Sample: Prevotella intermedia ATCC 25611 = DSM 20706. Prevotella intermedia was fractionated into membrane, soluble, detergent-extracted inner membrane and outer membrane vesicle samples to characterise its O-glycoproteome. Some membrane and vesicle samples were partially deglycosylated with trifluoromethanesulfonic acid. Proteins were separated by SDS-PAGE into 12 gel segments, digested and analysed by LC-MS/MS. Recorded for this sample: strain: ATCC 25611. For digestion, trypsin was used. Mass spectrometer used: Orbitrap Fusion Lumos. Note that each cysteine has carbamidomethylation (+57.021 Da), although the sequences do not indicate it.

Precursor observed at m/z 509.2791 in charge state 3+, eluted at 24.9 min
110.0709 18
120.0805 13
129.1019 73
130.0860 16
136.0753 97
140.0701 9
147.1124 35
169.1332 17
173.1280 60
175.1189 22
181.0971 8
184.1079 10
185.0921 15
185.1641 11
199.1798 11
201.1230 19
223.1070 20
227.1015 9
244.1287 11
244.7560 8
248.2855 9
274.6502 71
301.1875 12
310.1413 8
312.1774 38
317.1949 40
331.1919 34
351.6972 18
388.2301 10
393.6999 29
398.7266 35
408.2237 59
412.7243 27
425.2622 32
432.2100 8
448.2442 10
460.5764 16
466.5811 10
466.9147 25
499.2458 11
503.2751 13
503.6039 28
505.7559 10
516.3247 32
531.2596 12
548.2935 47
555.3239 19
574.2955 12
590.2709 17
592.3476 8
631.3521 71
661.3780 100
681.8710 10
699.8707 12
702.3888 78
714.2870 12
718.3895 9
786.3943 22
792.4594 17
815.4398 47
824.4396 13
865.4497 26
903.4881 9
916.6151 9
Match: (+26.02)-HRVELYADNVRK, 0.65
Measured neutral mass: 1524.815 Da
Explained peaks: 147.11 -> y1, 516.32 -> y4, 631.35 -> y5, 702.39 -> y6, 351.70 -> y6^2+, 865.45 -> y7, 681.87 -> y11^2+, 548.29 -> b4, 274.65 -> b4^2+, 661.38 -> b5, 331.19 -> b5^2+, 824.44 -> b6, 412.72 -> b6^2+, 448.24 -> b7^2+, 505.76 -> b8^2+, 129.10 -> y1-H2O, 130.09 -> y1-NH3, 201.12 -> b3-H2O^2+, 503.28 -> parent-H2O^3+, 503.60 -> parent-NH3^3+, 110.07 -> immonium H, 136.08 -> immonium Y